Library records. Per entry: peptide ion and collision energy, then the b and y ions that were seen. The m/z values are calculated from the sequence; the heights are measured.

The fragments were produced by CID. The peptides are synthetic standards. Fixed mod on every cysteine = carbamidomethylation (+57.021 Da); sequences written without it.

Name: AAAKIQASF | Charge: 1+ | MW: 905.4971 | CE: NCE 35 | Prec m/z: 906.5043
324.16 [2] "y3"
342.21 [14] "b4"
452.21 [5] "y4"
455.30 [50] "b5"
565.30 [14] "y5"
583.36 [37] "b6"
654.39 [100] "b7"
693.39 [16] "y6"
741.43 [78] "b8"
764.43 [23] "y7"
835.47 [2] "y8"

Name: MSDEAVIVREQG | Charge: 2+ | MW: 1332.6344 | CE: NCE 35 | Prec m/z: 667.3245
219.08 [3] "b2"
333.14 [4] "y3"
334.11 [6] "b3"
463.15 [13] "b4"
489.24 [100] "y4"
501.26 [1] "b9^2"
534.19 [31] "b5"
565.78 [7] "b10^2"
588.31 [82] "y5"
601.80 [18] "y11^2"
629.81 [87] "b11^2"
633.25 [60] "b6"
701.39 [88] "y6"
746.34 [48] "b7"
800.46 [41] "y7"
845.41 [60] "b8"
871.50 [20] "y8"
1000.54 [5] "y9"
1001.51 [23] "b9"
1115.57 [20] "y10"
1130.55 [20] "b10"

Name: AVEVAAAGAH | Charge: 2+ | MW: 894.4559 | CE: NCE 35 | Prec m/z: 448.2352
156.08 [5] "y1"
171.11 [37] "b2"
213.61 [2] "y5^2"
227.11 [6] "y2"
249.13 [3] "y6^2"
284.14 [47] "y3"
300.16 [29] "b3"
355.17 [44] "y4"
363.18 [41] "y8^2"
399.22 [61] "b4"
412.72 [7] "y9^2"
426.21 [76] "y5"
470.26 [45] "b5"
497.25 [79] "y6"
541.30 [44] "b6"
596.32 [60] "y7"
612.34 [47] "b7"
669.36 [6] "b8"
725.36 [100] "y8"
740.39 [3] "b9"

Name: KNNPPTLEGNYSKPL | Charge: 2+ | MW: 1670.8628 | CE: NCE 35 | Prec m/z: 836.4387
243.15 [4] "b2"
357.19 [16] "b3"
444.28 [6] "y4"
454.24 [1] "b4"
533.27 [5] "b10^2"
551.29 [3] "b5"
607.34 [4] "y5"
614.80 [7] "b11^2"
652.34 [8] "b6"
658.35 [37] "y12^2"
715.37 [2] "y13^2"
722.36 [16] "b13^2"
765.43 [15] "b7"
770.89 [39] "b14^2"
772.39 [13] "y14^2"
778.41 [12] "y7"
894.47 [29] "b8"
907.45 [10] "y8"
951.49 [4] "b9"
1020.54 [7] "y9"
1065.53 [12] "b10"
1121.58 [2] "y10"
1218.64 [10] "y11"
1228.60 [33] "b11"
1315.63 [100] "b12"
1429.73 [14] "y13"
1443.72 [41] "b13"
1543.78 [8] "y14"

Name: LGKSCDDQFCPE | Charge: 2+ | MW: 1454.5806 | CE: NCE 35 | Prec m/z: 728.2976
245.11 [45] "y2"
299.21 [2] "b3"
386.24 [2] "b4"
405.14 [21] "y3"
452.70 [2] "b8^2"
546.27 [3] "b5"
552.21 [3] "y4"
606.24 [4] "b10^2"
643.24 [2] "y10^2"
654.77 [10] "b11^2"
661.30 [8] "b6"
671.76 [2] "y11^2"
680.27 [7] "y5"
776.32 [10] "b7"
795.30 [2] "y6"
904.38 [9] "b8"
910.32 [2] "y7"
1051.45 [26] "b9"
1070.36 [2] "y8"
1157.39 [3] "y9"
1211.48 [100] "b10"